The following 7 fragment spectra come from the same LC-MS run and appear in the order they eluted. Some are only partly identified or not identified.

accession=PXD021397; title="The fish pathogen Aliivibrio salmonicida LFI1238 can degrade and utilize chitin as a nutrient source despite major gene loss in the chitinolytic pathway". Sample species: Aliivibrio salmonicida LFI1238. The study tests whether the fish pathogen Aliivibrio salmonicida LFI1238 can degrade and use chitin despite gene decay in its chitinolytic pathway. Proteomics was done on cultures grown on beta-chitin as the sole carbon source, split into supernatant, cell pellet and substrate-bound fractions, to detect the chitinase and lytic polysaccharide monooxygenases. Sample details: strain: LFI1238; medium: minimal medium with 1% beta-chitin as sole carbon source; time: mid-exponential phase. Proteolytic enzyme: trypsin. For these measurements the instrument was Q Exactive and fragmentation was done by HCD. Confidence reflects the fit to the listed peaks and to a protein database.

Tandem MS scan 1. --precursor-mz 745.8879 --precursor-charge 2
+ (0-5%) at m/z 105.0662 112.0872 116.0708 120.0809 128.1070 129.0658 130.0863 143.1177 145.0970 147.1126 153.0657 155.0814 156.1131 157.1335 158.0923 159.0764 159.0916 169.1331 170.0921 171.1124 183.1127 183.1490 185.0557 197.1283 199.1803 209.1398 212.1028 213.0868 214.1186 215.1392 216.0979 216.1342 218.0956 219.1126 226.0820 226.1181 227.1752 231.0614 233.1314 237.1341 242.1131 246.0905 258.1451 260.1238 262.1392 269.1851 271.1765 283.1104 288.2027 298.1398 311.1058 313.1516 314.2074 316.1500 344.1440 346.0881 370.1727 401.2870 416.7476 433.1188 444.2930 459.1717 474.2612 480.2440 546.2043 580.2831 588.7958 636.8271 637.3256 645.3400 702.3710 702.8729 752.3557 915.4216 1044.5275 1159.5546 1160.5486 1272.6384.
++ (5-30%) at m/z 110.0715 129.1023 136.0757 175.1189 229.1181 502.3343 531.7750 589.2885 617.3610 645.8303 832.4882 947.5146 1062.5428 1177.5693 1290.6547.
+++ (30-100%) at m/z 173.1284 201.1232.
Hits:
1) SILN[Deamidated]DDSKDTILR: firm
Precursor error: -0.8 ppm
Matched intensity: 76%
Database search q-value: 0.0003
Species: Aliivibrio salmonicida
Peak labels:
- y1 +R, 175.1189
- y2 +L, 288.2027
- y3 +I, 401.2870
- y4 +T, 502.3343
- y5 +D, 617.3610
- y7 +SK, 832.4882
- y7²⁺, 416.7476
- y8 +D, 947.5146
- y8²⁺, 474.2612
- y9 +D, 1062.5428
- y9²⁺, 531.7750
- y10 +N[Deamidated], 1177.5693
- y10²⁺, 589.2885
- y11 +L, 1290.6547
- y11²⁺, 645.8303
- y12²⁺ +I, 702.3710
- b2 +SI, 201.1232
- b3 +L, 314.2074
- y1-NH3, 158.0923
- y2-NH3, 271.1765
- y9-H2O, 1044.5275
- y10-H2O, 1159.5546
- y10-NH3, 1160.5486
- y10-H2O²⁺, 580.2831
- y11-H2O, 1272.6384
- y11-H2O²⁺, 636.8271
- b2-H2O, 183.1127
- a2, 173.1284
- internal-TI-H2O, 197.1283
- internal-IL-CO, 199.1803
- internal-TI, 215.1392
- internal-SK, 216.1342
- internal-IL, 227.1752
- internal-LN[Deamidated], 229.1181
- internal-N[Deamidated]D, 231.0614
- internal-LN[Deamidated]D, 344.1440
- internal-N[Deamidated]DD, 346.0881
- internal-N[Deamidated]DDS, 433.1188
- internal-LN[Deamidated]DD, 459.1717
- immonium R-NH3, 112.0872
- y11-H2O²⁺ M+1, 637.3256
- y12²⁺ M+1, 702.8729

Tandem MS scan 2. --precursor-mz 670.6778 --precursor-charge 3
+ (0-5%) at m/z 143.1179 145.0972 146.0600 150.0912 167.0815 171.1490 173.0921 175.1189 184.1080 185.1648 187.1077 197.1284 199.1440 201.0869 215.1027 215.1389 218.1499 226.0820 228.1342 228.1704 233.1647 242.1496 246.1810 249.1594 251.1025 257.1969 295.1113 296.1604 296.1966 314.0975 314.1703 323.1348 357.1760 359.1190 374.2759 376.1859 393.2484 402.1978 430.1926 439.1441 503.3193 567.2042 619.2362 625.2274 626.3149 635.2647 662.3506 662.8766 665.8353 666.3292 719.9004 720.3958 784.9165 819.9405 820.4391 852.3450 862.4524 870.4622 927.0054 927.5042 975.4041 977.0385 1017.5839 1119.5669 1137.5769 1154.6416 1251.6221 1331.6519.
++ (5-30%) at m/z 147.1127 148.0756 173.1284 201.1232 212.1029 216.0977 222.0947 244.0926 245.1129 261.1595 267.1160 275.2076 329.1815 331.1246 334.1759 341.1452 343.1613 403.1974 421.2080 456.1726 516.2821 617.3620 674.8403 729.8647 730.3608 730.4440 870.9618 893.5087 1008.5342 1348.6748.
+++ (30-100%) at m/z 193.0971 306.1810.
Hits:
1) [Carbamidomethyl]-YISLQPNEDYINEVKK: fair
Peak labels:
- y1 +K, 147.1127
- y2 +K, 275.2076
- y3 +V, 374.2759
- y4 +E, 503.3193
- y5 +N, 617.3620
- y6 +I, 730.4440
- y7 +Y, 893.5087
- y8 +D, 1008.5342
- y9 +E, 1137.5769
- y10 +N, 1251.6221
- y10²⁺, 626.3149
- y11 +P, 1348.6748
- y11²⁺, 674.8403
- b2 +[Carbamidomethyl]-YI, 334.1759
- b3 +S, 421.2080
- b5 +LQ, 662.3506
- y2-H2O, 257.1969
- y9-H2O, 1119.5669
- y11-NH3, 1331.6519
- y11-H2O²⁺, 665.8353
- y11-NH3²⁺, 666.3292
- y12-H2O²⁺, 729.8647
- y12-NH3²⁺, 730.3608
- b3-H2O, 403.1974
- b4-H2O, 516.2821
- a1, 193.0971
- a2, 306.1810
- internal-IS-CO, 173.1284
- internal-PN-CO, 184.1080
- internal-IS, 201.1232
- internal-PN, 212.1029
- internal-NE-CO, 216.0977
- internal-NE-H2O, 226.0820
- internal-IN, 228.1342
- internal-VK, 228.1704
- internal-LQ, 242.1496
- internal-NE, 244.0926
- internal-PNE-H2O, 323.1348
- internal-SLQ, 329.1815
- internal-PNE, 341.1452
- internal-NEV, 343.1613
- internal-INE, 357.1760
- internal-NED, 359.1190
- internal-PNED, 456.1726
- internal-PNEDY, 619.2362

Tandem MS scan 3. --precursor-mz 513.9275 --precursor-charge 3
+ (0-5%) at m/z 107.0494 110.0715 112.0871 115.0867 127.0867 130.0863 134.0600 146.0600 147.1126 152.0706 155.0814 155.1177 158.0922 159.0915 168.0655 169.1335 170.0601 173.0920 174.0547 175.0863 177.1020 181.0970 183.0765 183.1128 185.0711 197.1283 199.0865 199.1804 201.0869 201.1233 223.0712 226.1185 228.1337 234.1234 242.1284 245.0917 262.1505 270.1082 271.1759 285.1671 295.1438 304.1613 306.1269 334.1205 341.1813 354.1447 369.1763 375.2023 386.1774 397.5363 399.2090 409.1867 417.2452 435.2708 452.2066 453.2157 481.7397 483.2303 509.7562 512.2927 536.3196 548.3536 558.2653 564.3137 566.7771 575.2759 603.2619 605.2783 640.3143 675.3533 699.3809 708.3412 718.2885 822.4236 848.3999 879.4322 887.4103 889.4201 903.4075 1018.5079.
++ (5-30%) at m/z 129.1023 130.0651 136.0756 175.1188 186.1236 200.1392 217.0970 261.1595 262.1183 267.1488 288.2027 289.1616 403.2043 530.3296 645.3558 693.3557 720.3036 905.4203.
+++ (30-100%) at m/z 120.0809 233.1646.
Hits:
1) LFFNIGKDW[Oxidation]NGGR: fair
Peak labels:
- y1 +R, 175.1188
- y3 +GG, 289.1616
- y4 +N, 403.2043
- y5 +W[Oxidation], 605.2783
- y6 +D, 720.3036
- y7 +K, 848.3999
- y8 +G, 905.4203
- y8²⁺, 453.2157
- y9 +I, 1018.5079
- y9²⁺, 509.7562
- y10²⁺ +N, 566.7771
- y11²⁺ +F, 640.3143
- b2 +LF, 261.1595
- y1-NH3, 158.0922
- y4-NH3, 386.1774
- y8-H2O, 887.4103
- y10-NH3²⁺, 558.2653
- b6-NH3, 675.3533
- a2, 233.1646
- internal-GK, 186.1236
- internal-NI-CO, 200.1392
- internal-NI, 228.1337
- internal-FN-CO, 234.1234
- internal-FN, 262.1183
- internal-FF-CO, 267.1488
- internal-FF, 295.1438
- internal-FNI, 375.2023
- internal-FFN, 409.1867
- immonium R-NH3, 112.0871
- immonium F, 120.0809
- immonium W, 159.0915

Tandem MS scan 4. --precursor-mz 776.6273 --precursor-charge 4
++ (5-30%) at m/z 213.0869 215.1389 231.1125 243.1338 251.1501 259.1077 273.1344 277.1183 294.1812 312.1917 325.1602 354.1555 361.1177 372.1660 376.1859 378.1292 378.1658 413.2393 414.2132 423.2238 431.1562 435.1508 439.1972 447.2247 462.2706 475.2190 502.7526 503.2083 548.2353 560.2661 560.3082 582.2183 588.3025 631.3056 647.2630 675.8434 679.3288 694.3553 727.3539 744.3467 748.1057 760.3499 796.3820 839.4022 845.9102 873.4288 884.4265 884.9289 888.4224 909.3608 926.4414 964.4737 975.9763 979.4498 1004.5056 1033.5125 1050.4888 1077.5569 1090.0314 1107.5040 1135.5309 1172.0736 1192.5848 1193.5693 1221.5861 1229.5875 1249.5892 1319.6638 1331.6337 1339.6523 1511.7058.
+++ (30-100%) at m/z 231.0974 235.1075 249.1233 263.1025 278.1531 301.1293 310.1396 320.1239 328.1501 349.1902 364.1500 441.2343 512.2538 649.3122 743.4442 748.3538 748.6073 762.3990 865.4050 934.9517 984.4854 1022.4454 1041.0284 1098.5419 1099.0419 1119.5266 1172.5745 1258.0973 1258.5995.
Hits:
1) LPTEFGDFDLVTYRDTIDNQLHYAMK with an M+1 precursor: firm
Matched intensity: 77%
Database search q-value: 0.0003
Species: Aliivibrio salmonicida
Peak labels:
- y2 +MK, 278.1531
- y3 +A, 349.1902
- y4 +Y, 512.2538
- y5 +H, 649.3122
- y5²⁺, 325.1602
- y6 +L, 762.3990
- y8 +NQ, 1004.5056
- y8²⁺, 502.7526
- y9 +D, 1119.5266
- y9²⁺, 560.2661
- y14²⁺, 884.4265
- y15²⁺ +T, 934.9517
- y16²⁺ +V, 984.4854
- y17²⁺ +L, 1041.0284
- y17³⁺, 694.3553
- y18²⁺ +D, 1098.5419
- y19²⁺ +F, 1172.0736
- y20²⁺ +D, 1229.5875
- y21²⁺ +G, 1258.0973
- y22²⁺ +F, 1331.6337
- y25⁴⁺ +PTE, 748.1057
- b3 +LPT, 312.1917
- b4 +E, 441.2343
- b5 +F, 588.3025
- b7 +GD, 760.3499
- b9 +FD, 1022.4454
- b10 +L, 1135.5309
- y7-NH3, 873.4288
- y15-NH3²⁺, 926.4414
- y16-NH3²⁺, 975.9763
- y18-NH3²⁺, 1090.0314
- y21-NH3²⁺, 1249.5892
- b3-H2O, 294.1812
- b4-H2O, 423.2238
- a4, 413.2393
- a5, 560.3082
- internal-TE-H2O, 213.0869
- internal-TI, 215.1389
- internal-TE, 231.0974
- internal-YA, 235.1075
- internal-EF-CO, 249.1233
- internal-LH, 251.1501
- internal-EF-H2O, 259.1077
- internal-DF, 263.1025
- internal-HY-CO, 273.1344
- internal-EF, 277.1183
- internal-HY, 301.1293
- internal-PTE-H2O, 310.1396
- internal-FGD, 320.1239
- internal-PTE, 328.1501
- internal-HYA, 372.1660
- internal-FDL, 376.1859
- internal-DFD, 378.1292
- internal-TEF, 378.1658
- internal-LHY, 414.2132
- internal-GDFD, 435.1508
- internal-PTEF, 475.2190
- internal-HYAM, 503.2083
- internal-PTEFGD, 647.2630
- y25⁴⁺ M+1, 748.3538
- y25⁴⁺ M+2, 748.6073
- y14²⁺ M+1, 884.9289
- y18²⁺ M+1, 1099.0419
- y19²⁺ M+1, 1172.5745
- y21²⁺ M+1, 1258.5995

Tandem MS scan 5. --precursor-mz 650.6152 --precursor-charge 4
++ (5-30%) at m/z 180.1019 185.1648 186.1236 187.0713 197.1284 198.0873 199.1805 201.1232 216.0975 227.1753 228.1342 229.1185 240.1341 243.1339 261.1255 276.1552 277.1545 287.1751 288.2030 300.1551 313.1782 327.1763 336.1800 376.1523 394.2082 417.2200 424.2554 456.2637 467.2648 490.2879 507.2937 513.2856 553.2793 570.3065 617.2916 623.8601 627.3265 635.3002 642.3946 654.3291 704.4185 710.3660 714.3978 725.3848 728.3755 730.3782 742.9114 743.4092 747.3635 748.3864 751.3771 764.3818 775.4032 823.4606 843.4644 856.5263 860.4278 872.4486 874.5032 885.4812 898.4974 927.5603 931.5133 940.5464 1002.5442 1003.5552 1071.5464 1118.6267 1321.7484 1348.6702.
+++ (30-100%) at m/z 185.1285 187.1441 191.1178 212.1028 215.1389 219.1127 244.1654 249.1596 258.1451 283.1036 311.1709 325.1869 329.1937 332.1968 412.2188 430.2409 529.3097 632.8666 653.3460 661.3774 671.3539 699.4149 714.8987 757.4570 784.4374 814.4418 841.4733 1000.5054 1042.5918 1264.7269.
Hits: not identified

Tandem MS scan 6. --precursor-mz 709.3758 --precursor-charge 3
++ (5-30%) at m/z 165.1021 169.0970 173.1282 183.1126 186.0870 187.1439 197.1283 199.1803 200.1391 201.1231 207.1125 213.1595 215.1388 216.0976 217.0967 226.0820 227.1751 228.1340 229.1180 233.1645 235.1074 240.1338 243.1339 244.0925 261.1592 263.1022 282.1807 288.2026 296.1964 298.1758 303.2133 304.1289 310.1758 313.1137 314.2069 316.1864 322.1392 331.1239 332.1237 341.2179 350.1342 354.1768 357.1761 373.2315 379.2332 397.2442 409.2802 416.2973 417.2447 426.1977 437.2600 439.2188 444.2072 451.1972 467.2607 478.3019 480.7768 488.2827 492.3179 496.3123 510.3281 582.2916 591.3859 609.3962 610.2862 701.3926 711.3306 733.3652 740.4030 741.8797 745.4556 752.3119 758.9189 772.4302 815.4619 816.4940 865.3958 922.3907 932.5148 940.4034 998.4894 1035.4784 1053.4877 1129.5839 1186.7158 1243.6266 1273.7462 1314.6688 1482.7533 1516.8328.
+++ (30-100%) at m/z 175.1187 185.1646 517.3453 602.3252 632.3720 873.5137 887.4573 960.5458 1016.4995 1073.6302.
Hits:
1) FN[Deamidated]SFINESLLSGAIDTLKR: firm
Precursor error: +0.0 ppm
Matched intensity: 43%
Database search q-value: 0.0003
Species: Aliivibrio salmonicida
Peak labels:
- y1 +R, 175.1187
- y2 +K, 303.2133
- y3 +L, 416.2973
- y4 +T, 517.3453
- y5 +D, 632.3720
- y6 +I, 745.4556
- y6²⁺, 373.2315
- y7 +A, 816.4940
- y8 +G, 873.5137
- y8²⁺, 437.2600
- y9 +S, 960.5458
- y9²⁺, 480.7768
- y10 +L, 1073.6302
- y11 +L, 1186.7158
- y12 +S, 1273.7462
- y14 +NE, 1516.8328
- y14²⁺, 758.9189
- y15²⁺ +I, 815.4619
- y17²⁺ +SF, 932.5148
- b2 +FN[Deamidated], 263.1022
- b3 +S, 350.1342
- b5 +FI, 610.2862
- b8 +NES, 940.4034
- b9 +L, 1053.4877
- y3-NH3²⁺, 200.1391
- b3-H2O, 332.1237
- b8-H2O, 922.3907
- b9-H2O, 1035.4784
- a2, 235.1074
- a3, 322.1392
- a5, 582.2916
- internal-SGA, 216.0976
- internal-SLL-H2O, 296.1964
- internal-NES-H2O, 313.1137
- internal-SLL, 314.2069
- internal-NES, 331.1239
- internal-INE, 357.1761
- internal-INES, 444.2072

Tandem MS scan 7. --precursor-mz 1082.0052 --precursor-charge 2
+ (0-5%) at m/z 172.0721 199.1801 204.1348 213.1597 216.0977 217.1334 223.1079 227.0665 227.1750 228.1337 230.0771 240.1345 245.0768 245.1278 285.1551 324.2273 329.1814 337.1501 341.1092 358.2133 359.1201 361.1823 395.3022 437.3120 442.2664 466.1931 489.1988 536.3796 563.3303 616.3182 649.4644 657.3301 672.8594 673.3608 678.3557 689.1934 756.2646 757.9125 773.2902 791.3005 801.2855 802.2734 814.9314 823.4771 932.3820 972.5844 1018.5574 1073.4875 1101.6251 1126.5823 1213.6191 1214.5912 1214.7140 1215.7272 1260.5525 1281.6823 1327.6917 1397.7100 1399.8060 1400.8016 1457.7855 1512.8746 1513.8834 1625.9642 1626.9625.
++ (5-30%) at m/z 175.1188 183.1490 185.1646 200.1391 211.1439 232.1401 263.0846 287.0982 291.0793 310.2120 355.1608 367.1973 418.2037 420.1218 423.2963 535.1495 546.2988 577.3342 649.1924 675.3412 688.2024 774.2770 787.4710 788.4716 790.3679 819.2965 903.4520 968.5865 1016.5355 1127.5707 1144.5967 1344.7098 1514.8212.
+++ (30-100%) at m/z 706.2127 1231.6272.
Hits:
1) C[Pyro-carbamidomethyl]FEDNGLISQLLDEKGEGR: fair
Peak labels:
- y1 +R, 175.1188
- y2 +G, 232.1401
- y3 +E, 361.1823
- y4 +G, 418.2037
- y5 +K, 546.2988
- y6 +E, 675.3412
- y7 +D, 790.3679
- y8 +L, 903.4520
- y9 +L, 1016.5355
- y10 +Q, 1144.5967
- y11 +S, 1231.6272
- y11²⁺, 616.3182
- y12 +I, 1344.7098
- y12²⁺, 672.8594
- y13 +L, 1457.7855
- y14 +G, 1514.8212
- y14²⁺, 757.9125
- y15²⁺ +N, 814.9314
- b2 +C[Pyro-carbamidomethyl]F, 291.0793
- b3 +E, 420.1218
- b4 +D, 535.1495
- b5 +N, 649.1924
- b6 +G, 706.2127
- b7 +L, 819.2965
- b8 +I, 932.3820
- b11 +SQL, 1260.5525
- y6-H2O, 657.3301
- y10-H2O, 1126.5823
- y10-NH3, 1127.5707
- y11-H2O, 1213.6191
- y11-NH3, 1214.5912
- y12-NH3, 1327.6917
- b6-H2O, 688.2024
- b7-H2O, 801.2855
- b7-NH3, 802.2734
- a2, 263.0846
- a7, 791.3005
- precursor-NH3²⁺, 1073.4875
- internal-NG, 172.0721
- internal-LI-CO, 199.1801
- internal-SQ, 216.0977
- internal-ED-H2O, 227.0665
- internal-LI, 227.1750
- internal-DN, 230.0771
- internal-ED, 245.0768
- internal-NGL, 285.1551
- internal-DNG, 287.0982
- internal-ISQ, 329.1814
- internal-EDN-H2O, 341.1092
- internal-EDN, 359.1201
- internal-LISQ, 442.2664
- y12²⁺ M+1, 673.3608